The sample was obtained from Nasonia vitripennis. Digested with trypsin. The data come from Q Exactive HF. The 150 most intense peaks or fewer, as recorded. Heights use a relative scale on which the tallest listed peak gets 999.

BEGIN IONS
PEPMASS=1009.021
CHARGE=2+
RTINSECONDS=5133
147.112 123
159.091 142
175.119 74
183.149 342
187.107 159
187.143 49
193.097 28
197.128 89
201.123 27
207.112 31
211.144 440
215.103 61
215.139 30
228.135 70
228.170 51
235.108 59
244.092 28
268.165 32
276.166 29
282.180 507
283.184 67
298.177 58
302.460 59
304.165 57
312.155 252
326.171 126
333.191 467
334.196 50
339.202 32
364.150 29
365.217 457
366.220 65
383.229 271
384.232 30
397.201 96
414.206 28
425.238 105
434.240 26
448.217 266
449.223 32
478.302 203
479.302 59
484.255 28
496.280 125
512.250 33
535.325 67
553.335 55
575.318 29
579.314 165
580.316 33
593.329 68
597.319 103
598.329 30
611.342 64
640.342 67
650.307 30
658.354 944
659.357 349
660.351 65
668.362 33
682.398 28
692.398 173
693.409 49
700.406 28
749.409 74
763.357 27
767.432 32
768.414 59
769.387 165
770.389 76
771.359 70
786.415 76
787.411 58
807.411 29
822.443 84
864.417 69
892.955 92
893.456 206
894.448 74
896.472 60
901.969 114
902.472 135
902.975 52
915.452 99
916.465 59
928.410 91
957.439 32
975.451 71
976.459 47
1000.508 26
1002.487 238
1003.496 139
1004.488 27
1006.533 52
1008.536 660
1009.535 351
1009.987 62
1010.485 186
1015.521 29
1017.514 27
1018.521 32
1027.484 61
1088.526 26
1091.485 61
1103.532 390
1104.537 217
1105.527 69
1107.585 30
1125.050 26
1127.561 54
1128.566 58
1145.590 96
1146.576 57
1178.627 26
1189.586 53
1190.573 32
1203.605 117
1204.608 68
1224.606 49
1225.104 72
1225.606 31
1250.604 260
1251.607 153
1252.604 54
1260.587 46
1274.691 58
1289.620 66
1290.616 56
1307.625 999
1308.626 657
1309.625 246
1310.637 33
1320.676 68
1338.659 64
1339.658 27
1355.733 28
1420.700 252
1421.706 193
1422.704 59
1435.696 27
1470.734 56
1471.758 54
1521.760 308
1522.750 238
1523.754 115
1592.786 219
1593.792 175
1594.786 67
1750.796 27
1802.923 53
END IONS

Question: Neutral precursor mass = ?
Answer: It is 2016.027 Da, since (m/z − 1.00728) × 2 gives that value.

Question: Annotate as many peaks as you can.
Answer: 147.112 is y1, 333.191 is y2, 448.217 is y3, 658.354 is y5, 786.415 is y6, 915.452 is y7, 1002.487 is y8, 1103.532 is y9, 1250.604 is y10, 1307.625 is y11, 1420.700 is y12, 1521.760 is y13, 1592.786 is y14, 1802.923 is y16, 901.969 is y16++, 215.103 is b2, 312.155 is b3, 425.238 is b4, 496.280 is b5, 597.319 is b6, 767.432 is b8, 640.342 is y5-H2O, 769.387 is y6-NH3, 1289.620 is y11-H2O, 892.955 is y16-H2O++, 893.456 is y16-NH3++, 579.314 is b6-H2O, 692.398 is b7-H2O, 749.409 is b8-H2O, 187.107 is a2, 1000.508 is precursor-NH3++, 183.149 is int. PL-CO, 187.143 is int. TL-CO, 197.128 is int. VP, 211.144 is int. PL, 215.139 is int. TL, 282.180 is int. PLA, 326.171 is int. PID, 339.202 is int. QPI, 383.229 is int. PLAT, 512.250 is int. PIDW, 553.335 is int. PLATLG, 159.091 is W immonium, 283.184 is int. PLA M+1, 334.196 is y2 M+1, 384.232 is int. PLAT M+1, 449.223 is y3 M+1, 580.316 is b6-H2O M+1, 659.357 is y5 M+1, 770.389 is y6-NH3 M+1, 787.411 is y6 M+1, 902.472 is y16++ M+1, 902.975 is y16++ M+2, 1003.496 is y8 M+1, 1104.537 is y9 M+1, 1251.607 is y10 M+1, 1252.604 is y10 M+2, 1290.616 is y11-H2O M+1, 1308.626 is y11 M+1, 1309.625 is y11 M+2, 1310.637 is y11 M+3, 1421.706 is y12 M+1, 1422.704 is y12 M+2, 1593.792 is y14 M+1, 1594.786 is y14 M+2

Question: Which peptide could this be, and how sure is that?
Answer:
1. DVPLATLGFTSEQPIDWK	almost certain

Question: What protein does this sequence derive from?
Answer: Uncharacterized protein (A0A7M7LUL0), residues 433 to 450; the same sequence is also encoded elsewhere (other genes: 8).